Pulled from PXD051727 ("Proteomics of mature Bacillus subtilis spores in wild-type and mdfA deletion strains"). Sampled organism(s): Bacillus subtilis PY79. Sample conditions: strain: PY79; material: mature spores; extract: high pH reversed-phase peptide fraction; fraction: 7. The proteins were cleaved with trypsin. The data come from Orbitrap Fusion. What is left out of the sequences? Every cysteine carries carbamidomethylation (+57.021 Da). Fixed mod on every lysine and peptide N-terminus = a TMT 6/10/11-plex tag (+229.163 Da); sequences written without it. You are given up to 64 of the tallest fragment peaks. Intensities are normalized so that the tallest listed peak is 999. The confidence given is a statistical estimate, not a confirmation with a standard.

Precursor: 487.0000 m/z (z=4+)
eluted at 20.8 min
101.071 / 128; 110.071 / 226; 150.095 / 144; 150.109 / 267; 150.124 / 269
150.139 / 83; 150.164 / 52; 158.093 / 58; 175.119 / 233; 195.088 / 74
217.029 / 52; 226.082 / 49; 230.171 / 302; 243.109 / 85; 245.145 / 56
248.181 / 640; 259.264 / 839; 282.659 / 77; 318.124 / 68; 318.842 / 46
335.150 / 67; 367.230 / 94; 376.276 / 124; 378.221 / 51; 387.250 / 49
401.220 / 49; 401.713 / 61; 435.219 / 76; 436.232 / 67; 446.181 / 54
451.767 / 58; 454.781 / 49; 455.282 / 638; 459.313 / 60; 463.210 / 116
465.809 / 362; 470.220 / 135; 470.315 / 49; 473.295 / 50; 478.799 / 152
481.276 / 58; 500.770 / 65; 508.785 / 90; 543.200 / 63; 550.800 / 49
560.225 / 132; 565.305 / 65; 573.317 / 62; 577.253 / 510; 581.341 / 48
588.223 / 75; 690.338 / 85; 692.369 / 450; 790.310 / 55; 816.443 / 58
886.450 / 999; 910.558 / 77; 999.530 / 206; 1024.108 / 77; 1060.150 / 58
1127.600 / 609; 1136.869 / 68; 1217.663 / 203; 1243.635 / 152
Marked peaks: y1 175.119 | y2 335.150 | y3 463.210 | y4 577.253 | y5 690.338 | b1 367.230 | b2 481.276 | b3++ 282.659 | b4 692.369 | b6 886.450 | b7 999.530 | b8 1127.600 | y1-NH3 158.093 | y2-NH3 318.124 | y3-NH3 446.181 | y4-NH3 560.225 | b6-NH3++ 435.219 | int(QHGL) 436.232 | Imm-Q 101.071 | Imm-H 110.071 | cleaved tag 230.171
Sequences that fit:
  HNT(-18.01)QHGLQQLNQCR	fairly high
Modified residues: dehydration on T3
Chemical formula: C77[13C]4H130N29[15N]O24S
Calculated mass: 1943.9700 Da
Mass error: +0.5 ppm
From protein: Uncharacterized protein YxeD (yxeD, P54943)
Measured neutral mass: 1943.971 Da